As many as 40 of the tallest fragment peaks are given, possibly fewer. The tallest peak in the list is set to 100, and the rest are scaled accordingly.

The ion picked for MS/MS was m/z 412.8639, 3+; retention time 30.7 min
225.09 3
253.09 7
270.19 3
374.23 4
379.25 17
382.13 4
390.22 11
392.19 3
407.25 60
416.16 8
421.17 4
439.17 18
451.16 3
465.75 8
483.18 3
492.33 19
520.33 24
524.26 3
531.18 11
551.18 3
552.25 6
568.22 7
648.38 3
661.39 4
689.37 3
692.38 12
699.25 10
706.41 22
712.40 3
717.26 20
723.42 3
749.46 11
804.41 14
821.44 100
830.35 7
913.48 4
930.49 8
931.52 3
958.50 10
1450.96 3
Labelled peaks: 416.16: y3; 531.18: y4; 717.26: y5; 830.35: y6; 270.19: b2; 407.25: b3; 520.33: b4; 706.41: b5; 821.44: b6; 958.50: b7; 699.25: y5-H2O; 390.22: b3-NH3; 689.37: b5-NH3; 804.41: b6-NH3; 379.25: a3; 492.33: a4; 930.49: a7; 225.09: DH-CO internal; 253.09: DH internal; 382.13: DHE internal; 439.17: WDH internal; 552.25: HLWD internal; 568.22: WDHE internal
Peptide call: RLHLWDHEM (99%)
Modified residues: none
Theoretical neutral mass: 1235.5870 Da
Share of listed intensity explained: 84%
Backbone bonds with an ion: 6 of 8
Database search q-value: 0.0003
Source protein: Exostosin-2 (EXT2, Q93063)
Position in protein: 569-577
Organism: Homo sapiens
Measured neutral mass: 1235.570 Da
Order taken from the database: R1-L2, E8-M9

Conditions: Species: Homo sapiens. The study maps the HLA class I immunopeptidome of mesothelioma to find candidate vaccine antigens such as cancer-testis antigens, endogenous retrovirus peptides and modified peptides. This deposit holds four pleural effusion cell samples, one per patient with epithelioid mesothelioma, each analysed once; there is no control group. Sample conditions: material: pleural effusion cells; clinical group: epithelioid malignant pleural mesothelioma; extract: HLA class I peptides (W6/32 immunoprecipitation). The experiment did not involve protease digestion of the sample. Instrument for these spectra: Bruker Daltonics timsTOF series.